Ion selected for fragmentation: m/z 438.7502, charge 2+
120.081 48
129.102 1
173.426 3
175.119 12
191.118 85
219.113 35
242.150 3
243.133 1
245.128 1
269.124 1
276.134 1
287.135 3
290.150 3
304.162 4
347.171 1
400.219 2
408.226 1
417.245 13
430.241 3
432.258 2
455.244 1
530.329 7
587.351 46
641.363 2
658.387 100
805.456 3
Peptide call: AFAGLLER [firm]
Modifications: none; Bond coverage: 7 of 7; Observed mass: 875.486 Da; Order not fixed by the main ion series: none
Ions assigned: y6 658.387 | a2 191.118 | Imm-F 120.081 | y5 587.351 | b2 219.113 | y3 417.245 | y1 175.119 | y4 530.329 | y2 304.162 | int AGL 242.150 | b3 290.150 | y7 805.456 | prec-NH3 2+ 430.241 | y2-NH3 287.135 | y6-NH3 641.363 | y3-NH3 400.219 | int FAG 276.134 | int LE 243.133 | b4 347.171

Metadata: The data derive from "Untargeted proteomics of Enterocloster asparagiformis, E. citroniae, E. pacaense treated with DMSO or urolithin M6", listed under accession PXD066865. Sample conditions: material: cell lysate; treatment: vehicle (DMSO); time: 4 h. Cleavage enzyme: trypsin. Data acquired on Orbitrap Fusion.